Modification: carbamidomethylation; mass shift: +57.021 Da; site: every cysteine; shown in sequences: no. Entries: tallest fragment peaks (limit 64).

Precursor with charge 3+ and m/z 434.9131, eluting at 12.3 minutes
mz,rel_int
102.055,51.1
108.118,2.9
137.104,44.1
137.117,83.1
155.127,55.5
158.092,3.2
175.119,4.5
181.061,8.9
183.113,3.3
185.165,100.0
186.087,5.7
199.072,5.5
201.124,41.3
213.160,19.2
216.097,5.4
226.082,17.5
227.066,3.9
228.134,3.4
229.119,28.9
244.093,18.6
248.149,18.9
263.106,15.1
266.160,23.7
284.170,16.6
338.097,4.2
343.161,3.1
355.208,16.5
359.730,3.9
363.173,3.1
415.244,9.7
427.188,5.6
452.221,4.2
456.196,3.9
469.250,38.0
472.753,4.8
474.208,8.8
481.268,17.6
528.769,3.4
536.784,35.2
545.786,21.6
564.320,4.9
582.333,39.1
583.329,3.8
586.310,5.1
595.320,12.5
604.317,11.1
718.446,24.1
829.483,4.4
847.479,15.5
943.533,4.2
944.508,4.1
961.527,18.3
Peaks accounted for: 155.127 y1+ +K[+8.0142]; 284.170 y2+ +E; 355.208 y3+ +A; 469.250 y4+ +N; 582.333 y5+ +I; 718.446 y6+ +K[+8.0142]; 359.730 y6++; 847.479 y7+ +E; 961.527 y8+ +N; 481.268 y8++; 545.786 y9++ +E; 595.320 y10++ +V; 213.160 b2+ +IV; 137.117 y1-H2O+; 266.160 y2-H2O+; 452.221 y4-NH3+; 564.320 y5-H2O+; 829.483 y7-H2O+; 415.244 y7-H2O++; 944.508 y8-NH3+; 472.753 y8-NH3++; 536.784 y9-H2O++; 586.310 y10-H2O++; 185.165 a2+; 158.092 NA-CO internal; 186.087 NA internal; 201.124 VE-CO internal; 216.097 EN-CO internal; 226.082 EN-H2O internal; 228.134 IN internal; 229.119 VE internal; 244.093 EN internal; 343.161 VEN internal; 102.055 imm(E)
Interpretation: IVENEK[+8.0142]INAEK[+8.0142] (99%)
Modified residues: a heavy SILAC label on K6 and a heavy SILAC label on K11
Monoisotopic mass: 1301.7162 Da
Protein: Protein dpy-30 homolog (DPY30, Q9C005)
Species: Homo sapiens
Precursor neutral mass: 1301.717 Da

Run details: Sample species: Homo sapiens. Sample conditions: strain: HEK293T; material: nuclear extract pull-down; extract: mononucleosome pull-down, in-gel digest; bait: H2AK119ub1 mononucleosome and unmodified H2A mononucleosome mixed. Digestion: trypsin. The instrument was Q Exactive, and the fragmentation method was HCD.